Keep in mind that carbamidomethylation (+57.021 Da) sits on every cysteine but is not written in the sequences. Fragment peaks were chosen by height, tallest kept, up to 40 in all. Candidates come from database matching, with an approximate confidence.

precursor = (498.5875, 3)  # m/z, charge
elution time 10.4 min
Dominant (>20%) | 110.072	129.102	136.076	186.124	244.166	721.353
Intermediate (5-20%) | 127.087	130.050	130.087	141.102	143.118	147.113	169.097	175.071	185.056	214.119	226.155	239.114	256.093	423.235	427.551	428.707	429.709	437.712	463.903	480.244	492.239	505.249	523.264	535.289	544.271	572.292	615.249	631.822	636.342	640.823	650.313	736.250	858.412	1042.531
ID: NVHTALHADQYPK
P(correct): 99%
Modifications: none
Molecular formula: C66H100N20O20
Calculated monoisotopic mass: 1492.7423 Da
Matched intensity: 79%
Bond coverage: 11 of 12
Protein: Histone demethylase JHD2 (JHD2, P47156)
Position in protein: 196-208
Neutral mass: 1492.741 Da
Peak assignments: 110.07: H immonium; 129.10: y1-H2O; 130.09: y1-NH3; 136.08: Y immonium; 147.11: y1; 186.12: a2; 214.12: b2; 226.16: y2-H2O; 239.11: internal HT; 244.17: y2; 423.24: internal HTAL; 427.55: y11(3+); 429.71: y7(2+); 480.24: b9(2+); 505.25: b5-H2O; 523.26: b5; 535.29: y4; 544.27: b10(2+); 572.29: y10(2+); 631.82: y11-H2O(2+); 636.34: b6; 640.82: y11(2+); 650.31: y5; 721.35: y6; 858.41: y7; 1042.53: y9

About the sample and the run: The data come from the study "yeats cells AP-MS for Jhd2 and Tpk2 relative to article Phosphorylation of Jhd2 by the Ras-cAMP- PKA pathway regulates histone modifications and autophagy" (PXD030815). The sample comes from Saccharomyces cerevisiae. Recorded for this sample: material: affinity-purified protein complexes from cell lysate; medium: YPD rich medium; time: grown to OD600 1.0; extract: anti-FLAG or IgG bead affinity purification, on-bead trypsin digest. The peptides result from digestion with trypsin. Spectra from Q Exactive HF, fragmentation method HCD.